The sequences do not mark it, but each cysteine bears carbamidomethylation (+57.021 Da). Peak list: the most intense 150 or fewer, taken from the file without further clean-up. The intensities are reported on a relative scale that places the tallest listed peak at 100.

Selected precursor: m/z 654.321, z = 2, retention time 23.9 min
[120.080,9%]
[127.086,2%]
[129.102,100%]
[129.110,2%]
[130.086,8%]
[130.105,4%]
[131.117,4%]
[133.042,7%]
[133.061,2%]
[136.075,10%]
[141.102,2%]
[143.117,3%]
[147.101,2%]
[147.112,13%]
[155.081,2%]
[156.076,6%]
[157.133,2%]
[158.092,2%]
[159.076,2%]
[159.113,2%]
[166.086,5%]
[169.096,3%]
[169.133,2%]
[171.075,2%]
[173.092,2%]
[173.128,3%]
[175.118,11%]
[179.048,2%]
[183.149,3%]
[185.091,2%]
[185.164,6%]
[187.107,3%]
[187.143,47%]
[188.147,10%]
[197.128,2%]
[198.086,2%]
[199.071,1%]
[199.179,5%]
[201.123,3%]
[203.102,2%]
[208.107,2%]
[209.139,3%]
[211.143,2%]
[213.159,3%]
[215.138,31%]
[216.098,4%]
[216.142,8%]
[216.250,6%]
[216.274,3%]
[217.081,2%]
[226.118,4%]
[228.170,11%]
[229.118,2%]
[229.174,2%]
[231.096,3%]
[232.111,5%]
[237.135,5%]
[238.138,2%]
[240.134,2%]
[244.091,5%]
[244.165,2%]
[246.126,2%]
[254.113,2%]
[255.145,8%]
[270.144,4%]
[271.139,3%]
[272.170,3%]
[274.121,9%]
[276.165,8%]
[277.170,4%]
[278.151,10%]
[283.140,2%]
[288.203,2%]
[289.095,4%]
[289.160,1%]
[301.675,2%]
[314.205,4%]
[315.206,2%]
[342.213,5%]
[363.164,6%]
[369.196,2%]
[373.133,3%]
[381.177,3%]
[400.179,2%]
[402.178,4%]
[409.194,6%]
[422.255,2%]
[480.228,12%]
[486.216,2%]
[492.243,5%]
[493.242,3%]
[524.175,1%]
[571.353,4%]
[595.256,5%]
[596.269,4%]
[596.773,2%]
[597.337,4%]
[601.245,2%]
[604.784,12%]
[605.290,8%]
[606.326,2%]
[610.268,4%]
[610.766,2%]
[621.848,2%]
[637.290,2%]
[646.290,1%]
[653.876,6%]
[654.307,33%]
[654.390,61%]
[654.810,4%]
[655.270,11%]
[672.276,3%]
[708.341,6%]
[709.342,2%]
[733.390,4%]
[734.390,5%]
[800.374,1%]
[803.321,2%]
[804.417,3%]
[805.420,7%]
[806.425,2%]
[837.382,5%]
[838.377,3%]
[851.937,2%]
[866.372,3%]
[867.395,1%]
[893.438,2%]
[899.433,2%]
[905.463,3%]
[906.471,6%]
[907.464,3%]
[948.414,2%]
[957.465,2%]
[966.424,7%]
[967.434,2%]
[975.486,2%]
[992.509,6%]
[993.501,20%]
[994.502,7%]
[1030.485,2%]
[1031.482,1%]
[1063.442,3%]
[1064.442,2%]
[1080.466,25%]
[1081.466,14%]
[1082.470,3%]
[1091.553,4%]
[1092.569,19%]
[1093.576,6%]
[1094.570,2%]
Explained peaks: 147.112 y1 +K, 278.151 y2 +M, 409.194 y3 +M, 480.228 y4 +A, 595.256 y5 +D, 708.341 y6 +L, 837.382 y7 +E, 966.424 y8 +E, 1080.466 y9 +N, 604.784 y10²⁺ +K, 228.170 b2 +VK, 342.213 b3 +N, 1030.485 b9, 129.102 y1-H2O, 130.086 y1-NH3, 948.414 y8-H2O, 1063.442 y9-NH3, 596.269 y10-NH3²⁺, 211.143 b2-NH3, 373.133 internal-NEE, 486.216 internal-NEEL, 130.105 y1-H2O M+1, 229.174 b2 M+1, 596.773 y10-NH3²⁺ M+1, 605.290 y10²⁺ M+1, 709.342 y6 M+1, 967.434 y8 M+1, 1031.482 b9 M+1, 1064.442 y9-NH3 M+1, 1081.466 y9 M+1, 1082.470 y9 M+2
Interpretation: VKNEELDAMMK (prob. 0.99)
Monoisotopic mass: 1306.6261 Da | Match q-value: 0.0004 | Observed mass: 1306.627 Da | Specificity: one end was not made by the enzyme | Stretches of unproven order: none

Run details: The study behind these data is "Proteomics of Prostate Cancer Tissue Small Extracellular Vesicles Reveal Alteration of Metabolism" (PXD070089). Source species: Mus musculus. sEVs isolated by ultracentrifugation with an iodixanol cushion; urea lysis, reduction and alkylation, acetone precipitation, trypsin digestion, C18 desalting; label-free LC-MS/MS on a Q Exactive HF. Conditions of this sample: material: prostate tissue small extracellular vesicles; extract: ultracentrifugation with iodixanol density cushion. Digestion protease: trypsin. Spectra were recorded on Q Exactive HF using HCD fragmentation.